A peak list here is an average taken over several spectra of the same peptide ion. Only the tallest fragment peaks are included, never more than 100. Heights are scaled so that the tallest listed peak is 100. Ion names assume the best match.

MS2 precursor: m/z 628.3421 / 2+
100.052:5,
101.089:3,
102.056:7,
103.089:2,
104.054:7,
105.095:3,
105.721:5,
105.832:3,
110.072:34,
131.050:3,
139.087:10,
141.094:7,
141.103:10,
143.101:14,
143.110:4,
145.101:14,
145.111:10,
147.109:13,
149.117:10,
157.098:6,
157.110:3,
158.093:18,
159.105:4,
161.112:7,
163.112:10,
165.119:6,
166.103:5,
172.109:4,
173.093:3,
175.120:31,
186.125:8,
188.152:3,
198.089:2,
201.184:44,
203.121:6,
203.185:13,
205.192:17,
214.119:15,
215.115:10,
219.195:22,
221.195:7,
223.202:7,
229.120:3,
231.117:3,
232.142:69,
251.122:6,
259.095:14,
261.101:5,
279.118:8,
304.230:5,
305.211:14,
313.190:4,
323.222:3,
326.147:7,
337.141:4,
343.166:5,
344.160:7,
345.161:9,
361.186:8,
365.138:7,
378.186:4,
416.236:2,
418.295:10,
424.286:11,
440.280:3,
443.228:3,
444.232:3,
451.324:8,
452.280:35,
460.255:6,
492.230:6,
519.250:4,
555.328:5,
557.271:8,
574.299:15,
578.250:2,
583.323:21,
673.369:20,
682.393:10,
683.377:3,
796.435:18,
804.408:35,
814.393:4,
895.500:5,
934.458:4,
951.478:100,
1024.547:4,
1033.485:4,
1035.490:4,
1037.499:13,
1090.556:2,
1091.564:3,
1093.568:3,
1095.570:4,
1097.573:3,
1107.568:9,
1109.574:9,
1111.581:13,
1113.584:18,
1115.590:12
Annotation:
- y1 +R, 175.120
- y2 +G, 232.142
- y3 +E, 361.186
- y4 +V, 460.255
- y5 +N, 574.299
- y6 +V, 673.369
- y7 +M, 804.408
- b1 +(+304.21)-F, 452.280
- b2 +M, 583.323
- b3 +V, 682.393
- b4 +N, 796.435
- b5 +V, 895.500
- b6 +E, 1024.547
- y1-H2O, 157.110
- y1-NH3, 158.093
- y2-NH3, 215.115
- y3-NH3, 344.160
- y4-NH3, 443.228
- y5-NH3, 557.271
- a1, 424.286
- a2, 555.328
- internal VNV, 313.190
- internal NVE, 343.166
- internal MVN, 345.161
- internal MVNV, 444.232
- imm. E, 102.056
- imm. M, 104.054
- tag ion, 305.211
ID: (+304.21)-FMVNVEGR
Estimated probability: 0.99
Formula: C48[13C]7H90N15[15N]O15S
Monoisotopic mass: 1254.6697 Da
Intensity explained: 38%
Backbone bonds with an ion: 7 of 7
From protein: UPF0304 protein YfbU (yfbU, P0A8W8)
Stretches of unproven order: none

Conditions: The biological material was derived from Escherichia coli. Fragmentation: HCD.